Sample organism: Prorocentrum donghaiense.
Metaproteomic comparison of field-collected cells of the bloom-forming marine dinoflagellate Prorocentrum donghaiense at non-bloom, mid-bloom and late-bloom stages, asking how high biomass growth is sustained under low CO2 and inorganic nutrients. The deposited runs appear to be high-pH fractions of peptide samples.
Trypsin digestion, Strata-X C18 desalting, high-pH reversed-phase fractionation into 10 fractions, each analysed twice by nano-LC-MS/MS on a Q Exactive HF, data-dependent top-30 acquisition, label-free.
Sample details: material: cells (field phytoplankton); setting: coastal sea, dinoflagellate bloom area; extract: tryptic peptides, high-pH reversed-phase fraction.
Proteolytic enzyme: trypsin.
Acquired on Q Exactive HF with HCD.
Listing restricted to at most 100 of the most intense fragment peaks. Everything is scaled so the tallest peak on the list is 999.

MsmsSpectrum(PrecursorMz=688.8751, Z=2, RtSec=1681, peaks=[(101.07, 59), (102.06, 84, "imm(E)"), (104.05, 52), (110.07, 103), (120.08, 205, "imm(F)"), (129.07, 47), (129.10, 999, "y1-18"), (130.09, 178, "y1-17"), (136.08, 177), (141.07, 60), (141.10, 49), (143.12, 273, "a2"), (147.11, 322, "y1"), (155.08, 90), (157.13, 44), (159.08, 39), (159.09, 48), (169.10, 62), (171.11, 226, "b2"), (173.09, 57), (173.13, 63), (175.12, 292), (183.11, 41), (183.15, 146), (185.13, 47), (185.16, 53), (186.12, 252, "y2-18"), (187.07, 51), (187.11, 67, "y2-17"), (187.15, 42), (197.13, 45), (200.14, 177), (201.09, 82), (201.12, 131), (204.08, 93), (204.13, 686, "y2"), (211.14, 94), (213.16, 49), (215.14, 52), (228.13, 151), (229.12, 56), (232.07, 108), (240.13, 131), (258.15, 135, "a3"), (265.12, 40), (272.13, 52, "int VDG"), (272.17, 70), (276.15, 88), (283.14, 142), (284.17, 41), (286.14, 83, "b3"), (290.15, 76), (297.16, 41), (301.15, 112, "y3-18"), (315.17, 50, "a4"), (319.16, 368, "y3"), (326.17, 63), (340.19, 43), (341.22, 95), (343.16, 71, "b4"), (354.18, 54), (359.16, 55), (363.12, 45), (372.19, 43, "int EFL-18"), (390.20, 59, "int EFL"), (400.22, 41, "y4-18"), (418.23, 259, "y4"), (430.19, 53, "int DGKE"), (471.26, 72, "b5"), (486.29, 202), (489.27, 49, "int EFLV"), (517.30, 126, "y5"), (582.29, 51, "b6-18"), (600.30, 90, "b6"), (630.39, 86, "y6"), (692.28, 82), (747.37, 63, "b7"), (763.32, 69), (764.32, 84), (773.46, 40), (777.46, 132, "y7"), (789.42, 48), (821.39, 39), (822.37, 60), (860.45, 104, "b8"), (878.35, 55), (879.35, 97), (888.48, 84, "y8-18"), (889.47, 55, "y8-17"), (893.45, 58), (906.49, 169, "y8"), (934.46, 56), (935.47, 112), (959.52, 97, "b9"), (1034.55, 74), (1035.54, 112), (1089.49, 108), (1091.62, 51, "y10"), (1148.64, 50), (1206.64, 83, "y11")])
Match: VADGKEFLVVDGK
ID confidence: 0.99
Could also be: none in contention
Modifications: none
Mass error: +0.7 ppm
Matched intensity: 54%
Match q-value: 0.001
Neutral mass: 1375.736 Da